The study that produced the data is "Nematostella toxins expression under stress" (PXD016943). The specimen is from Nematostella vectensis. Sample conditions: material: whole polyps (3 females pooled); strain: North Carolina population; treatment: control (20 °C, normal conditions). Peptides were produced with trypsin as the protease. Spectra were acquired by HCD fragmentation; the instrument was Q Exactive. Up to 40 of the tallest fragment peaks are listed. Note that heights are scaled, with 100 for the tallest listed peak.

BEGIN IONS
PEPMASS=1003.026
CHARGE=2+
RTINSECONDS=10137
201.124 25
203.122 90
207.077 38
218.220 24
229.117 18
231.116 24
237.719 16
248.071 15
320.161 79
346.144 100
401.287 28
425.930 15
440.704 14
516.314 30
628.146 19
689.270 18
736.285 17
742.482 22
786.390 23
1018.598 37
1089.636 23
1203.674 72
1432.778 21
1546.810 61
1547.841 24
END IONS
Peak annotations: DI-CO internal = 201.12; a2 = 203.12; DI internal = 229.12; b2 = 231.12; b3 = 346.14; y3 = 401.29; y4 = 516.31; y6 = 742.48; y8 = 1018.60; y9 = 1089.64; y10 = 1203.67; y13 = 1546.81
Proposed sequence: MVDIDDLNAFELLDILR 99%
Modifications: none; Formula: C89H145N21O29S; Bonds covered: 9 of 16; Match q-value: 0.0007; Observed mass: 2004.037 Da